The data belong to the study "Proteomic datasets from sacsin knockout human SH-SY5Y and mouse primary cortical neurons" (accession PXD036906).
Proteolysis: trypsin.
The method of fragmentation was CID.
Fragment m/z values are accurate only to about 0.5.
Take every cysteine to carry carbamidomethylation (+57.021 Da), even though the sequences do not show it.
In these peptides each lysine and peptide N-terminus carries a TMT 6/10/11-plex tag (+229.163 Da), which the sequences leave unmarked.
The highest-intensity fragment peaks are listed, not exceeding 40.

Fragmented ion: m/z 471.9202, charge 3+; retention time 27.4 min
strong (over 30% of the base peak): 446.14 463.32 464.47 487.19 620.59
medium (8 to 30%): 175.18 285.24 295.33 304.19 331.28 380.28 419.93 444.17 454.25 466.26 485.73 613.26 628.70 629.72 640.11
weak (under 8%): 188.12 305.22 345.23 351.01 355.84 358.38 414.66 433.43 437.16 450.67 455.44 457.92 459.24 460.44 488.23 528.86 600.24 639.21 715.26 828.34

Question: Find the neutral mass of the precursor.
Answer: Take the m/z, subtract 1.00728, multiply what remains by 3, and you get 1412.739 Da.

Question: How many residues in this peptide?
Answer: Residue count: 10.

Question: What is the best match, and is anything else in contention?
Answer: QEPMVRPGDR - strong

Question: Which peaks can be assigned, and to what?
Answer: 175.18 (y1); 444.17 (y4); 600.24 (y5); 464.47 (y8^2+); 528.86 (y9^2+); 487.19 (b2); 715.26 (b4); 485.73 (b6^2+); 620.59 (b9^2+); 459.24 (a2); 466.26 (parent-H2O^3+); 488.23 (b2 isotope)

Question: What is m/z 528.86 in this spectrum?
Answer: m/z 528.86 is identified as y9^2+, representing the last 9 residues (EPMVRPGDR), charge 2+.